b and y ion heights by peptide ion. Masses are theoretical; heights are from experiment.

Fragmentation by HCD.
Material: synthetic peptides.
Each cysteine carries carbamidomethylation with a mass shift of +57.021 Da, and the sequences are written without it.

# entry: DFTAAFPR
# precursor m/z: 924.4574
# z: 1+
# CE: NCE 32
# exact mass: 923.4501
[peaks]
175.12; 161 = y1
263.10; 71 = b2
272.17; 929 = y2
364.15; 250 = b3
419.24; 268 = y3
435.19; 250 = b4
506.22; 982 = b5
561.31; 161 = y5
653.29; 268 = b6
662.36; 143 = y6
809.43; 1000 = y7
//

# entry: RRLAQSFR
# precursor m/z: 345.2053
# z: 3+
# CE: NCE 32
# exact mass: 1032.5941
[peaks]
157.11; 370 = b2++
175.12; 900 = y1
322.19; 350 = y2
356.71; 470 = b6++
409.22; 1000 = y3
439.25; 410 = y7++
497.33; 250 = b4
537.28; 520 = y4
608.32; 240 = y5
//

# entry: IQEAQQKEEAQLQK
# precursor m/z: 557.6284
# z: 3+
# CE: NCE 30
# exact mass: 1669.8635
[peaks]
147.11; 90 = y1
242.15; 270 = b2
275.17; 80 = y2
371.19; 40 = b3
388.26; 50 = y3
442.23; 20 = b4
487.27; 30 = y8++
516.31; 40 = y4
551.30; 30 = y9++
578.29; 30 = b10++
587.35; 80 = y5
615.33; 60 = y10++
642.31; 40 = b11++
650.85; 290 = y11++
698.35; 50 = b6
715.37; 1000 = y12++
779.40; 510 = y13++
845.44; 160 = y7
955.48; 10 = b8
973.53; 90 = y8
1101.59; 40 = y9
1155.56; 20 = b10
1283.62; 20 = b11
//

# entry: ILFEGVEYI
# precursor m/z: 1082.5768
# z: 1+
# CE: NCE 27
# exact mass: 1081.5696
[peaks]
132.10; 170 = y1
227.18; 430 = b2
295.17; 270 = y2
374.24; 380 = b3
424.21; 130 = y3
503.29; 410 = b4
560.31; 520 = b5
659.38; 920 = b6
709.34; 250 = y6
788.42; 1000 = b7
856.41; 350 = y7
951.48; 450 = b8
//

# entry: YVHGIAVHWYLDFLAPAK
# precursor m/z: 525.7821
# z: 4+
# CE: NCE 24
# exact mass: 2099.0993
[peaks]
147.11; 50 = y1
158.10; 60 = y3++
193.62; 70 = y4++
218.15; 50 = y2
229.11; 10 = b4++
250.17; 60 = y5++
315.20; 530 = y3
323.70; 70 = y6++
386.24; 780 = y4
400.20; 50 = b3
439.24; 10 = b8++
485.58; 40 = b12+++
499.32; 270 = y5
532.28; 60 = b9++
570.30; 20 = b5
613.81; 190 = b10++
641.34; 10 = b6
646.39; 70 = y6
670.35; 130 = b11++
727.86; 1000 = b12++
740.41; 20 = b7
761.42; 40 = y7
801.40; 570 = b13++
857.94; 70 = b14++
877.47; 20 = b8
//

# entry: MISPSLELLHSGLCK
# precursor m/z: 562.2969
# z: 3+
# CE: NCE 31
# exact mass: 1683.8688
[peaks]
147.11; 50 = y1
245.13; 280 = b2
307.14; 100 = y2
332.16; 100 = b3
351.17; 30 = y6++
407.72; 10 = y7++
420.23; 10 = y3
464.26; 30 = y8++
477.25; 70 = y4
528.78; 50 = y9++
564.28; 190 = y5
585.32; 90 = y10++
628.84; 240 = y11++
629.33; 70 = b6
677.36; 670 = y12++
701.34; 280 = y6
720.88; 1000 = y13++
777.42; 70 = y14++
814.42; 170 = y7
927.51; 150 = y8
1056.55; 150 = y9
1169.63; 60 = y10
1256.67; 80 = y11
//

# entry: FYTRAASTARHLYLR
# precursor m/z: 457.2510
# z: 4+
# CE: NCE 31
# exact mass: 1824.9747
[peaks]
175.12; 70 = y1
288.20; 10 = y2
311.14; 20 = b2
351.21; 10 = y5++
451.27; 20 = y3
464.78; 20 = y7++
472.27; 30 = y12+++
505.95; 920 = y13+++
515.30; 30 = y8++
558.82; 60 = y9++
560.31; 1000 = y14+++
563.29; 10 = b10++
564.35; 10 = y4
594.34; 10 = y10++
629.85; 30 = y11++
701.41; 20 = y5
//

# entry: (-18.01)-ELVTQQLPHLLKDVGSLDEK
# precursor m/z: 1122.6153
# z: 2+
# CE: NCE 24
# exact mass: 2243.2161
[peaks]
276.16; 440 = y2
391.18; 210 = y3
425.24; 140 = b4
553.30; 230 = b5
648.32; 300 = y6
681.36; 370 = b6
725.90; 100 = y13++
747.39; 430 = y7
794.44; 360 = b7
862.42; 230 = y8
961.02; 260 = y17++
985.04; 1000 = b18++
990.51; 160 = y9
1049.56; 460 = b19++
1103.59; 220 = y10
1141.64; 290 = b10
1254.72; 150 = b11
1450.79; 830 = y13
1497.84; 240 = b13
1596.91; 160 = b14
//

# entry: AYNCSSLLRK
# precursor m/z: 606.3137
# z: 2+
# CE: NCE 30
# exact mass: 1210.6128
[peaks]
147.11; 210 = y1
235.11; 420 = b2
303.21; 160 = y2
349.15; 150 = b3
416.30; 130 = y3
432.24; 150 = y7++
489.26; 1000 = y8++
529.38; 80 = y4
570.80; 410 = y9++
616.41; 300 = y5
703.45; 620 = y6
863.48; 650 = y7
977.52; 940 = y8
1065.51; 80 = b9
//

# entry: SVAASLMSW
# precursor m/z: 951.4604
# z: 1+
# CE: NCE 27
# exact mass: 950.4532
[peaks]
187.11; 149 = b2
205.10; 170 = y1
258.14; 426 = b3
292.13; 660 = y2
329.18; 489 = b4
416.21; 532 = b5
423.17; 319 = y3
529.30; 1000 = b6
536.25; 192 = y4
623.29; 128 = y5
660.34; 426 = b7
694.32; 85 = y6
747.37; 340 = b8
765.36; 128 = y7
//